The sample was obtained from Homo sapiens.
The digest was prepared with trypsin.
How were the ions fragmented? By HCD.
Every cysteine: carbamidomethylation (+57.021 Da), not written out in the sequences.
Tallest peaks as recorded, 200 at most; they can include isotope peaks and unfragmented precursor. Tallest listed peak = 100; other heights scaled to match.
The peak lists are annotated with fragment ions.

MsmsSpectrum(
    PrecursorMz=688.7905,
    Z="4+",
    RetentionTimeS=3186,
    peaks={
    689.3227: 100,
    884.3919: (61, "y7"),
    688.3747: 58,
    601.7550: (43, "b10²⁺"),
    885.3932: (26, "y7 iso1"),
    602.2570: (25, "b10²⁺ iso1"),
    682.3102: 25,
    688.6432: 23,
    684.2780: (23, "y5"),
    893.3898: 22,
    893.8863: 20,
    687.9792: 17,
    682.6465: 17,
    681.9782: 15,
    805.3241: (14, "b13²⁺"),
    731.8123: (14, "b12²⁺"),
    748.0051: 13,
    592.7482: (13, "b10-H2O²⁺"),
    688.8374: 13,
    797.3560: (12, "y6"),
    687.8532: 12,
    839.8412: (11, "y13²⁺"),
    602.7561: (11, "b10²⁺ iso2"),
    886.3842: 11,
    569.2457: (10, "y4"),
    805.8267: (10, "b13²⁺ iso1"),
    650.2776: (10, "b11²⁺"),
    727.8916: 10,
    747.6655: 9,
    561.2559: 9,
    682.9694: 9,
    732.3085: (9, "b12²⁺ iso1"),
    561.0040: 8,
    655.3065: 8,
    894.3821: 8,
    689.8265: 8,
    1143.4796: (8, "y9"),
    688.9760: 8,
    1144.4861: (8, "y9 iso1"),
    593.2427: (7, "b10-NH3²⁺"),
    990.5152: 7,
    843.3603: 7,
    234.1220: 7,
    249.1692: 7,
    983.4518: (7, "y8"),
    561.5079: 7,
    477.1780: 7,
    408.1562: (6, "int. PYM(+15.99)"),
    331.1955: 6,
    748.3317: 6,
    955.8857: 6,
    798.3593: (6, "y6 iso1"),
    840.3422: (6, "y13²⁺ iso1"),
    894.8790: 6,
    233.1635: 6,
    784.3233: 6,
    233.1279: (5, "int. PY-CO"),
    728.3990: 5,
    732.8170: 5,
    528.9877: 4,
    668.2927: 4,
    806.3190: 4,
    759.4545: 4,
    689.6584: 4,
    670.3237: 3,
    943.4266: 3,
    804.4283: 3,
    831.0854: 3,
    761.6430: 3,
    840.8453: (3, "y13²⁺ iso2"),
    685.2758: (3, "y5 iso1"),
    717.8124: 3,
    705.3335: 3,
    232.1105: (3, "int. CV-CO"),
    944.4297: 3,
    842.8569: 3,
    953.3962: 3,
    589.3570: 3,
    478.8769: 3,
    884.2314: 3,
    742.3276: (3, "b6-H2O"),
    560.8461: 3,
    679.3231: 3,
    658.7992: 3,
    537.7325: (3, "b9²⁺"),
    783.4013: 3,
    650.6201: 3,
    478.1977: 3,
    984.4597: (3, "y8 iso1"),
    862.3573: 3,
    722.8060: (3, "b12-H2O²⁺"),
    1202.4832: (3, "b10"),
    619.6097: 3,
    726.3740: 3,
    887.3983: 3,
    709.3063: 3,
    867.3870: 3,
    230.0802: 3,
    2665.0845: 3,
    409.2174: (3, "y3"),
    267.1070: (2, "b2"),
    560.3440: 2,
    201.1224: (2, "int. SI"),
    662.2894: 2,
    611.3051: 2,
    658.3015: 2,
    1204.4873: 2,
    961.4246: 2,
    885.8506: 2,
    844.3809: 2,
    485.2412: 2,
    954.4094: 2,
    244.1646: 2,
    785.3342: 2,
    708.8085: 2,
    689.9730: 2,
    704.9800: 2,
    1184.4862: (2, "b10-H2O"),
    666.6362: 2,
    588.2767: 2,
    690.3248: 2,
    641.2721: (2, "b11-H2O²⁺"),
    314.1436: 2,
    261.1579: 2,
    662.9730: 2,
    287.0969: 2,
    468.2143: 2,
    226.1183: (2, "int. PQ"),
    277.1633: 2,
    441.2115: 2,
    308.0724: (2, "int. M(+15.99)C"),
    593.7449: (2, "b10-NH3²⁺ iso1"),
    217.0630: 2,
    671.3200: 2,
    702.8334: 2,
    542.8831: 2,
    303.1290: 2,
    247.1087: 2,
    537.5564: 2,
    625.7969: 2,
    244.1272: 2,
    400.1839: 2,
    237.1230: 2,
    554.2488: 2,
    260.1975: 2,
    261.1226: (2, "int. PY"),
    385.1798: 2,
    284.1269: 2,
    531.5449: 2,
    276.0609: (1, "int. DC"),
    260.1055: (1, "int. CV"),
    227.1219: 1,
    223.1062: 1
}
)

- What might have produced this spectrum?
  EHEQVHCGPQPYM(+15.99)CVSIDCYAR
Estimated confidence: 99%